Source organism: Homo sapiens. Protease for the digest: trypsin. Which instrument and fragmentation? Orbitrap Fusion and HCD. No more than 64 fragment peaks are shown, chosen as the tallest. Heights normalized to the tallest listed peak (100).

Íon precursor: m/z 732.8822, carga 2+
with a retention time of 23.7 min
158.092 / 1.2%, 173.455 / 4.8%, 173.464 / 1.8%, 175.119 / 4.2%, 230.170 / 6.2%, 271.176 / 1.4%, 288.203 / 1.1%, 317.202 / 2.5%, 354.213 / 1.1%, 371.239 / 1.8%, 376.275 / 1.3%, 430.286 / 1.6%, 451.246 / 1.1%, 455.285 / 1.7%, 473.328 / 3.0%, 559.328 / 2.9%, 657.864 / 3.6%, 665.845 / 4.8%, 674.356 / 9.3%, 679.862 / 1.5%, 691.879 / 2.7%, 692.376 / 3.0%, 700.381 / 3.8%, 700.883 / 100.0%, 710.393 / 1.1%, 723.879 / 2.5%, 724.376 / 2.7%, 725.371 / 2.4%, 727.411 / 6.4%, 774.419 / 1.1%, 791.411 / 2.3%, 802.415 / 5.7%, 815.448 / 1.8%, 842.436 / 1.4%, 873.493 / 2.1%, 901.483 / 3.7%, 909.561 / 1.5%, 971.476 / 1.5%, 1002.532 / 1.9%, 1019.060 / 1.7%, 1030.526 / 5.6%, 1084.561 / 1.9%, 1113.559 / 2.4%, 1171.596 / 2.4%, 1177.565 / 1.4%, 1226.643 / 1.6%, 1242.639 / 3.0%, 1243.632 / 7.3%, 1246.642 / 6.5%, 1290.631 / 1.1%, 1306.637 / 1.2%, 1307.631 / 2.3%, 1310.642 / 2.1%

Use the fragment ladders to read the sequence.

From precursor m/z 732.8822 and charge 2+, the neutral mass comes to 1463.750 Da.

Take water plus a proton (19.018) as the start and read the y series from the C-terminus:
y1 175.119: +156.101 = R
y2 288.203: +113.084 = L/I
y ion 791.411: +503.208 = an open gap
Subtract the last y ion from the whole peptide (MH+): 673.35 = an open gap

b series, reading in from the N-terminus, initial value a proton (1.007):
b1 317.202: +316.195 = S with the terminal +229.16
b2 430.286: +113.084 = L/I
b3 559.328: +129.042 = E
b4 674.356: +115.028 = D
b5 802.415: +128.059 = Q
b6 901.483: +99.068 = V
b7 1030.526: +129.043 = E
b8 1177.565: +147.039 = M(+15.99)
From the final b ion to the whole peptide (MH+ minus water): 269.18 = a gap that fits L/I + R (order open)

It matches [TMT6plex]-SLEDQVEM[Oxidation]LR, which is 1463.749 Da by calculation. The ladders do not distinguish L from I.

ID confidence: near certain, 99%
Peak assignments:
* 158.09 = y1-NH3
* 175.12 = y1
* 230.17 = intact tag
* 271.18 = y2-NH3
* 288.20 = y2
* 317.20 = b1
* 371.24 = y3-CH4SO
* 430.29 = b2
* 559.33 = b3
* 674.36 = b4
* 700.88 = precursor-CH4SO^2+
* 723.88 = precursor-H2O^2+
* 724.38 = precursor-H2O^2+ M+1
* 727.41 = y6-CH4SO
* 774.42 = a5
* 791.41 = y6
* 802.42 = b5
* 842.44 = y7-CH4SO
* 873.49 = a6
* 901.48 = b6
* 971.48 = y8-CH4SO
* 1002.53 = a7
* 1030.53 = b7
* 1084.56 = y9-CH4SO
* 1113.56 = b8-CH4SO
* 1177.57 = b8
* 1226.64 = b9-CH4SO